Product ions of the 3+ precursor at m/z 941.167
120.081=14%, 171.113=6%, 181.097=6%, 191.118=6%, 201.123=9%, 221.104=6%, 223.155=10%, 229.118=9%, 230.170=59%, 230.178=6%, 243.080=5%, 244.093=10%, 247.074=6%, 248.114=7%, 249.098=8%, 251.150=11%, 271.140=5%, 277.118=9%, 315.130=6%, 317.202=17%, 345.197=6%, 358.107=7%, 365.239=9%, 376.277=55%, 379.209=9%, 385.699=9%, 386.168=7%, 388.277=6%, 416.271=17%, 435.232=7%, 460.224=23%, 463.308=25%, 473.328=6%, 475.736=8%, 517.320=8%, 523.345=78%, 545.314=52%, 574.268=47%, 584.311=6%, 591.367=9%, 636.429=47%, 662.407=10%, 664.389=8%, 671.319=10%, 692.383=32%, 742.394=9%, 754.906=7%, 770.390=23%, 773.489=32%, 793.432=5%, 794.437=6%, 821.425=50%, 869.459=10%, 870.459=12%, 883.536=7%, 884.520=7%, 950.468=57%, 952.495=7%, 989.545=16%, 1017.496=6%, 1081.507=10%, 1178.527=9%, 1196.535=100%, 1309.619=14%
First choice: (+229.16)-SVEFEEMDILDQAALQHLFK(+229.16)
Confidence: near certain
Chemical formula: C122[13C]8H203N27[15N]2O38S
Share of listed intensity explained: 70%
Source protein: UDP-glucose 4-epimerase (Gale, P18645)
Residues: 59-78
Taxon: Rattus norvegicus
Measured neutral mass: 2820.479 Da
Peak annotations:
376.277 y(1)
523.345 y(2)
636.429 y(3)
773.489 y(4)
317.202 b(1)
416.271 b(2)
545.314 b(3)
692.383 b(4)
821.425 b(5)
950.468 b(6)
1081.507 b(7)
1196.535 b(8)
1309.619 b(9)
884.520 y(5)-NH3
1178.527 b(8)-H2O
388.277 a(2)
517.320 a(3)
664.389 a(4)
793.432 a(5)
201.123 int VE-CO
223.155 int HL-CO
229.118 int VE
244.093 int DQ
247.074 int MD
251.150 int HL
271.140 int QAA
277.118 int EF
315.130 int DQA
379.209 int LQH
386.168 int DQAA
120.081 immonium F
230.170 tag ion

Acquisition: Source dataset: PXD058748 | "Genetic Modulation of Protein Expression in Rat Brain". Organism of origin: Rattus norvegicus. Sample conditions: material: whole brain. Proteins were digested with trypsin. For these measurements the instrument was Orbitrap Fusion and fragmentation was done by HCD.